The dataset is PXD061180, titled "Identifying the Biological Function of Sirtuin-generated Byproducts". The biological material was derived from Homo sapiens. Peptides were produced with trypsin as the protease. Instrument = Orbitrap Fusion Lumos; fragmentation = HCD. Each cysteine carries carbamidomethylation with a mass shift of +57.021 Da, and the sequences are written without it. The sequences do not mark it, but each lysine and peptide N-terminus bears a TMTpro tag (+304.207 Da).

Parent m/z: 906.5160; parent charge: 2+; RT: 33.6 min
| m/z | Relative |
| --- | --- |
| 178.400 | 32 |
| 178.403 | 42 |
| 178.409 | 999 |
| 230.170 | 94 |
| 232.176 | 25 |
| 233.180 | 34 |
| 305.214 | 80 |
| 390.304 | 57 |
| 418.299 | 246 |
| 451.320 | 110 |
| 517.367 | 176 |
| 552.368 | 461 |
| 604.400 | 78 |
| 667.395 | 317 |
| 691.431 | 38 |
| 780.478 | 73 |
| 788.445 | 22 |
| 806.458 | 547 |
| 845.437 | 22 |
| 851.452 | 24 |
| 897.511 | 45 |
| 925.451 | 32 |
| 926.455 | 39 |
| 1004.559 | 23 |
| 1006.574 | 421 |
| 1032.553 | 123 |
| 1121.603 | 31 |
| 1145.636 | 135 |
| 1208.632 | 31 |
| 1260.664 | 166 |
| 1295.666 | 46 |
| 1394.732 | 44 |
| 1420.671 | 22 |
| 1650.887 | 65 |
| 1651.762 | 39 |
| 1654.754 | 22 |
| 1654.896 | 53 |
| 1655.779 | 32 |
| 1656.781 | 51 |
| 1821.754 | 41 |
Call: LVSSDPEIN(deam)TK - high
Theoretical neutral mass: 1811.0173 Da; Precursor error: +0.1 ppm; Backbone bonds with an ion: 9 of 10; Species: Homo sapiens; Precursor neutral mass: 1811.017 Da; Order taken from the database: P6-E7
Matched peaks: 451.320 is y1, 552.368 is y2, 667.395 is y3, 780.478 is y4, 1006.574 is y6, 1121.603 is y7, 1208.632 is y8, 1295.666 is y9, 1394.732 is y10, 418.299 is b1, 517.367 is b2, 604.400 is b3, 691.431 is b4, 806.458 is b5, 1032.553 is b7, 1145.636 is b8, 1260.664 is b9, 788.445 is b5-18, 390.304 is a1, 1004.559 is a7, 897.511 is parent-18^2, 305.214 is tag ion